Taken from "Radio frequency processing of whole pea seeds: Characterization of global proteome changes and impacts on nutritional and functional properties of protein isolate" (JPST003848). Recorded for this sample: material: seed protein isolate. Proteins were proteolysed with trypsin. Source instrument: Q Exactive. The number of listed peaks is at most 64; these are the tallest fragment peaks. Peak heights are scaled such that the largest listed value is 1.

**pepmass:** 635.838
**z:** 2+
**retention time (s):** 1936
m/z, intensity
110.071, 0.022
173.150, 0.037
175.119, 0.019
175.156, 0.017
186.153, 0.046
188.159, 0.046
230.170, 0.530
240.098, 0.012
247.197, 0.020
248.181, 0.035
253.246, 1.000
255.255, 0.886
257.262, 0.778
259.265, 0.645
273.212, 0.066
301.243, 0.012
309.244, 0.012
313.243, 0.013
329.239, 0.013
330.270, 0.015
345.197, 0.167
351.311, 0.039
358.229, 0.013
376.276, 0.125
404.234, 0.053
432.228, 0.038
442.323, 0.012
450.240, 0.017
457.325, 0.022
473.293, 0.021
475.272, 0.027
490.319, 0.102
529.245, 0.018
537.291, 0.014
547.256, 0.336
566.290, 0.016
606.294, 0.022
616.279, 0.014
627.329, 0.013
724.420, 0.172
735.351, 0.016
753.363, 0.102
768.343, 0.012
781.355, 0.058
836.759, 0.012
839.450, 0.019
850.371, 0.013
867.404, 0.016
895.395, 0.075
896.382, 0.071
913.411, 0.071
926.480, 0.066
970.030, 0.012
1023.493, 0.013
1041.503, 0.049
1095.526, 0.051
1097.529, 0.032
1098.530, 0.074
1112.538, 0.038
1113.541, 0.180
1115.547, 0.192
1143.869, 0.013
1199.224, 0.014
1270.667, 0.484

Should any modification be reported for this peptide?
Yes, namely a TMT 6/10/11-plex tag on the N-terminus and a TMT 6/10/11-plex tag on K7.

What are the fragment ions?
376.276: y1
490.319: y2
724.420: y4
839.450: y5
926.480: y6
345.197: b1
432.228: b2
547.256: b3
781.355: b5
895.395: b6
473.293: y2-NH3
529.245: b3-H2O
616.279: b4-H2O
404.234: a2
753.363: a5
867.404: a6
627.329: prec-NH3++
1270.667: prec
230.170: whole tag

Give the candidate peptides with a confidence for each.
(tmt)-DSDSFNK(tmt)
Probability correct: 0.98
Close rivals: none found

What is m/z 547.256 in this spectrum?
You are looking at b3 at m/z 547.256, which corresponds to the first 3 residues (DSD), charge 1+.